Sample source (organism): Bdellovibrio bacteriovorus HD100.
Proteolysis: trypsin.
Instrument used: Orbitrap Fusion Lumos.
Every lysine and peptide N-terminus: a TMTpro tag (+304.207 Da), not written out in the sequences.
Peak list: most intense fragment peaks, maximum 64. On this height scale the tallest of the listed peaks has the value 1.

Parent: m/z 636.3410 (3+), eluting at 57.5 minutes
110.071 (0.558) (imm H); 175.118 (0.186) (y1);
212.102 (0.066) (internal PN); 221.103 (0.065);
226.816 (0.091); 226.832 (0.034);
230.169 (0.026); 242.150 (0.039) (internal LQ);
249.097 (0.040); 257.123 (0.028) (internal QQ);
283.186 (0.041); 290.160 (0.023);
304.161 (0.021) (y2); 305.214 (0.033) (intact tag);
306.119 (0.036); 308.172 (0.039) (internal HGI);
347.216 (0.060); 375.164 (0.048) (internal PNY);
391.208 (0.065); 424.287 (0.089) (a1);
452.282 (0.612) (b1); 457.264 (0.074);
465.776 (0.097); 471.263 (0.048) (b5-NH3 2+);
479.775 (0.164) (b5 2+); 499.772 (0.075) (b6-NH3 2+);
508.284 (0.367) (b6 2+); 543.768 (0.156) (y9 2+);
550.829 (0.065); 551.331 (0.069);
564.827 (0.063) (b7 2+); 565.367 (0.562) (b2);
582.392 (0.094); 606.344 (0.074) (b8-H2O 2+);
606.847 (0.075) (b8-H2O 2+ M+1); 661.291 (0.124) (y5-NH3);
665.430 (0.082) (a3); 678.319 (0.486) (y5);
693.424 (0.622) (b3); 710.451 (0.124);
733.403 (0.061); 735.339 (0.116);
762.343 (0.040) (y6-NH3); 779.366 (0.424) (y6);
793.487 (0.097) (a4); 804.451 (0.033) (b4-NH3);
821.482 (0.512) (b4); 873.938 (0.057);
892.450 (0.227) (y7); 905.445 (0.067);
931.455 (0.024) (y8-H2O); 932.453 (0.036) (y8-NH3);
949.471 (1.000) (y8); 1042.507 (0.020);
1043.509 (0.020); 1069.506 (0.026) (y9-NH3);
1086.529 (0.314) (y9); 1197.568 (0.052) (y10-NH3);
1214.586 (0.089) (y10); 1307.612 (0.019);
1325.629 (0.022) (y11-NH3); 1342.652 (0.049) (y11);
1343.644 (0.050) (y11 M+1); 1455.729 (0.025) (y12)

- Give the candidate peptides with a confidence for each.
    FLQQHGITPNYER	confident